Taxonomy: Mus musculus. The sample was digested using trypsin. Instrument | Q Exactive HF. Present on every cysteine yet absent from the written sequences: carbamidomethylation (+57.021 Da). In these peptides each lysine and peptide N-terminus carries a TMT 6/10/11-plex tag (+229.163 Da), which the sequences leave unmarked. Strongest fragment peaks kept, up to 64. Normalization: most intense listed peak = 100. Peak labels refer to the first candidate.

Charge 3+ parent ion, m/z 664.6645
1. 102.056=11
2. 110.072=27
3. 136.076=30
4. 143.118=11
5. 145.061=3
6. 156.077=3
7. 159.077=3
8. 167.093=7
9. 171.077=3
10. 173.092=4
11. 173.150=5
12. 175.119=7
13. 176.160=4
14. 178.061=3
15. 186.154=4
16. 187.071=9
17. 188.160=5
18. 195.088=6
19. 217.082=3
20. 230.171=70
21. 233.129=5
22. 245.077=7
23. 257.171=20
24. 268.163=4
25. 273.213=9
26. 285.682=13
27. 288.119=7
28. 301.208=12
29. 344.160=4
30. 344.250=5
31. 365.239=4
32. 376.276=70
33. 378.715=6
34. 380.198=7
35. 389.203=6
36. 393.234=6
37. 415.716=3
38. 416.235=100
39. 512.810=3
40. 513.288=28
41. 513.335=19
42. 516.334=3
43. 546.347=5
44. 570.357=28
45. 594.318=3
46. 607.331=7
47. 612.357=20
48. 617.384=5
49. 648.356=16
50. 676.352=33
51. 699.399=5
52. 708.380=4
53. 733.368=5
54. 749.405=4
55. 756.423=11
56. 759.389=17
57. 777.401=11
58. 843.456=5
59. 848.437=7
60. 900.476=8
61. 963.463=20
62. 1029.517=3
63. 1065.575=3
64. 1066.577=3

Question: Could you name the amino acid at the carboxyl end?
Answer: K (lysine).

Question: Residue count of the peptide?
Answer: A total of 15 residues.

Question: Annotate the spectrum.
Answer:
mz,ion
376.276,y1 +K
513.335,y2 +H
257.171,y2^2+
570.357,y3 +G
285.682,y3^2+
699.399,y4 +E
756.423,y5 +G
378.715,y5^2+
843.456,y6 +S
900.476,y7 +G
1029.517,y8 +E
301.208,b1 +A
416.235,b2 +D
513.288,b3 +P
676.352,b4 +Y
777.401,b5 +T
848.437,b6 +A
963.463,b7 +D
759.389,b5-18
273.213,a1
648.356,a4
749.405,a5
145.061,GS internal
159.077,AD-28 internal
167.093,GH-28 internal
173.092,TA internal
187.071,AD internal
195.088,GH internal
217.082,DE-28 internal
245.077,DE internal
288.119,TAD internal
102.056,Imm-E
110.072,Imm-H
136.076,Imm-Y
230.171,intact tag

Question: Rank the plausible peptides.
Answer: ADPYTADEGSGEGHK
Certainty: near certain

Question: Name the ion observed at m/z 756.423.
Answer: The peak at m/z 756.423 is assigned to y5, which represents the last 5 residues (GEGHK), charge 1+.